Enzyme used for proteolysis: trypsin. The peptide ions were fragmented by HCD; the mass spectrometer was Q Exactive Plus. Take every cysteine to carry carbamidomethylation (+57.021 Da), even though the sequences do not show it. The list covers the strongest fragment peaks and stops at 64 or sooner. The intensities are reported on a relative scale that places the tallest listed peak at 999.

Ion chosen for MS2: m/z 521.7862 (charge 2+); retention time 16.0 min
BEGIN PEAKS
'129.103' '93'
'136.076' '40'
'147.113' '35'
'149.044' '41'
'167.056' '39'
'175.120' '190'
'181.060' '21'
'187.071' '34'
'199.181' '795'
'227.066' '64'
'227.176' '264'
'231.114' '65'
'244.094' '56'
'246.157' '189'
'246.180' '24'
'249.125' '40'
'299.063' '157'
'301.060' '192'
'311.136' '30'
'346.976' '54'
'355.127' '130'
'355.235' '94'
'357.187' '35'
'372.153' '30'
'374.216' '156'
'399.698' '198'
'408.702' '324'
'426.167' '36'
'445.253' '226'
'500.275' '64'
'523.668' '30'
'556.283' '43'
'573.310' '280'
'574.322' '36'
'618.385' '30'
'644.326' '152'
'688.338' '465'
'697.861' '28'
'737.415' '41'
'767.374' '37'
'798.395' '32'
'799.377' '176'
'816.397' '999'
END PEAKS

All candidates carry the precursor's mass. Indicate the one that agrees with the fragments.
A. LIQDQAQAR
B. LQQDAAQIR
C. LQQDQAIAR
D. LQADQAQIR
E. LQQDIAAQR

Answer: A (LIQDQAQAR). Matched b and y ions per candidate: 10 for A, 2 for B, 2 for C, 2 for D and 3 for E.

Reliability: 0.99
Labelled peaks: 175.12 [y1], 246.16 [y2], 374.22 [y3], 445.25 [y4], 573.31 [y5], 688.34 [y6], 816.40 [y7], 408.70 [y7 2+], 227.18 [b2], 355.24 [b3], 357.19 [y3-NH3], 556.28 [y5-NH3], 798.40 [y7-H2O], 799.38 [y7-NH3], 399.70 [y7-H2O 2+], 199.18 [a2], 244.09 [internal-QD], 372.15 [internal-QDQ]